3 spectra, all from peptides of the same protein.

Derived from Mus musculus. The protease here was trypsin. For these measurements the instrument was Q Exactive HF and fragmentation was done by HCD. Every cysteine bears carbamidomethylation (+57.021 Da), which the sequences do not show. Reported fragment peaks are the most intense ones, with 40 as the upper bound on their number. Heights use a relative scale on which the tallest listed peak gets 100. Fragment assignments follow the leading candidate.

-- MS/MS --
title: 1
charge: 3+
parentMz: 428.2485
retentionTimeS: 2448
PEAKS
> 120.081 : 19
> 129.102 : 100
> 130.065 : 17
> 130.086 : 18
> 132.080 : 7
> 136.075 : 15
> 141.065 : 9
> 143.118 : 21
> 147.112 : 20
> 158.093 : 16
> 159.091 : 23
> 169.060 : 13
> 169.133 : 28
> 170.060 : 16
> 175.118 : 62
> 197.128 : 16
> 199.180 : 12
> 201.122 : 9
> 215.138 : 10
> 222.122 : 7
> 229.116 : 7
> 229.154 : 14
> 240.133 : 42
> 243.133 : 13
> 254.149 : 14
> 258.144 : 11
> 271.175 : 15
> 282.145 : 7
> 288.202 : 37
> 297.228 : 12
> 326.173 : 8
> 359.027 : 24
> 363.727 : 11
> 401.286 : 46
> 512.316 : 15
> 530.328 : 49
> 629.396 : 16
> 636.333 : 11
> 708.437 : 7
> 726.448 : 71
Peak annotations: 158.09 is y1-NH3; 169.06 is b2-H2O; 169.13 is internal PV-CO; 175.12 is y1; 197.13 is internal PV; 201.12 is internal VE-CO; 215.14 is internal LE-CO; 229.12 is internal VE; 240.13 is internal EK-H2O; 243.13 is internal LE; 258.14 is internal EK; 271.18 is y2-NH3; 282.15 is b3-H2O; 288.20 is y2; 326.17 is internal PVE; 363.73 is y6(2+); 401.29 is y3; 512.32 is y4-H2O; 530.33 is y4; 629.40 is y5; 636.33 is b6-H2O; 708.44 is y6-H2O; 726.45 is y6
Rank 1: EGLEKPVEIIR
How sure: near certain

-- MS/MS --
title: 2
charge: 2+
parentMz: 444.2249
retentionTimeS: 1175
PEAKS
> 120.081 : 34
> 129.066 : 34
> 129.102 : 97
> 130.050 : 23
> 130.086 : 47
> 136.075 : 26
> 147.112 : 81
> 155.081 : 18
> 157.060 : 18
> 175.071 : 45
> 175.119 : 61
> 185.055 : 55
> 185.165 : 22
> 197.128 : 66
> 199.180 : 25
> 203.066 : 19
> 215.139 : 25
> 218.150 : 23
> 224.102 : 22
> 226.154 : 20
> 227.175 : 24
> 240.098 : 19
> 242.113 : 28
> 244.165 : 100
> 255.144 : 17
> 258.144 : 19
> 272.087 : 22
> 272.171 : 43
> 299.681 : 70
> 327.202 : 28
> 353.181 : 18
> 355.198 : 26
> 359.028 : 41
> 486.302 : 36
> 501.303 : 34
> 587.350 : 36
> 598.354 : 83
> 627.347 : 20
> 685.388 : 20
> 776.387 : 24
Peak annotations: 129.10 is y1-H2O; 130.09 is y1-NH3; 147.11 is y1; 175.07 is a2; 185.06 is b2-H2O; 203.07 is b2; 224.10 is internal SPG-H2O; 226.15 is y2-H2O; 242.11 is internal SPG; 244.17 is y2; 258.14 is internal GSL; 272.09 is b3-H2O; 299.68 is y6(2+); 355.20 is internal PGSL; 501.30 is y5; 598.35 is y6; 685.39 is y7
Rank 1: DSSPGSLPK
How sure: near certain

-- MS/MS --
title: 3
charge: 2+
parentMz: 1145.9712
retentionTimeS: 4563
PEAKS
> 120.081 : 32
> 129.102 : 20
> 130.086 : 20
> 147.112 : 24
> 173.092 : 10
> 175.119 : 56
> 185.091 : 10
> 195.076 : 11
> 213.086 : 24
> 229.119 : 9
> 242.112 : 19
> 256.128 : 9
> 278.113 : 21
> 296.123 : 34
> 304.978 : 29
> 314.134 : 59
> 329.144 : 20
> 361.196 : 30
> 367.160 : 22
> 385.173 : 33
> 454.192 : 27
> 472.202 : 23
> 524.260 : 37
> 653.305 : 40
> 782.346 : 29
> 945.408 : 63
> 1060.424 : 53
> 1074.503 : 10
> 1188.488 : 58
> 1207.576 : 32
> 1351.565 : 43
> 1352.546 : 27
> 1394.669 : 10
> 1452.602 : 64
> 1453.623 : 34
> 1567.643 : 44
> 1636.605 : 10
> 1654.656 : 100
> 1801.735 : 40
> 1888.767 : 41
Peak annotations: 120.08 is Imm-F; 173.09 is internal TA; 175.12 is y1; 213.09 is b2-H2O; 314.13 is b3-H2O; 361.20 is y2; 385.17 is b4-H2O; 472.20 is b5-H2O; 524.26 is y3; 653.31 is y4; 782.35 is y5; 945.41 is y6; 1060.42 is y7; 1188.49 is y8; 1351.57 is y9; 1452.60 is y10; 1567.64 is y11; 1654.66 is y12; 1801.74 is y13; 1888.77 is y14
Rank 1: ETTASFSDTYQDYEEYWR
How sure: near certain

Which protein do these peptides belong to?
Probable ATP-dependent RNA helicase DDX20 (Ddx20, Q9JJY4).

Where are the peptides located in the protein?
DSSPGSLPK (567-575), EGLEKPVEIIR (605-615), ETTASFSDTYQDYEEYWR (762-779).

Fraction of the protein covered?
Coverage 5% (38/825 residues).